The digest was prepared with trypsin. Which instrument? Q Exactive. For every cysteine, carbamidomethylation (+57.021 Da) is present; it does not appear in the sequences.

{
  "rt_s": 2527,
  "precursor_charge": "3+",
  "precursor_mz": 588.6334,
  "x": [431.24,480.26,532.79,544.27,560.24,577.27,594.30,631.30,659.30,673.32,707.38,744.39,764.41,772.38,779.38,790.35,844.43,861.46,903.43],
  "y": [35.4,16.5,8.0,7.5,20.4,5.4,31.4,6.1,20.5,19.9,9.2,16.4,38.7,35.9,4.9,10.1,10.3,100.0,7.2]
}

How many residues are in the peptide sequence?
Residue count: 16.

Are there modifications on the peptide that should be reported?
Modifications to report: none.

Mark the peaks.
{"480.26": "y4", "594.30": "y5 +N", "707.38": "y6 +L", "764.41": "y7 +G", "861.46": "y8 +P", "431.24": "y8 2+", "544.27": "b5", "673.32": "b6 +E", "772.38": "b7 +V", "903.43": "b8 +M", "577.27": "y5-NH3", "844.43": "y8-NH3", "744.39": "a7", "560.24": "internal PGFEE", "659.30": "internal PGFEEV"}

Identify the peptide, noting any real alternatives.
IPGFEEVMPGLNFGTR
Chance of being right: 0.99

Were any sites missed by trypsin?
The peptide contains none.

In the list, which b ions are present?
b5, b6, b7 and b8.

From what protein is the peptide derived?
F14M2.10 protein (F14M2.10, Q9LQ30), residues 242 to 257; number of other genes with the same peptide: 5.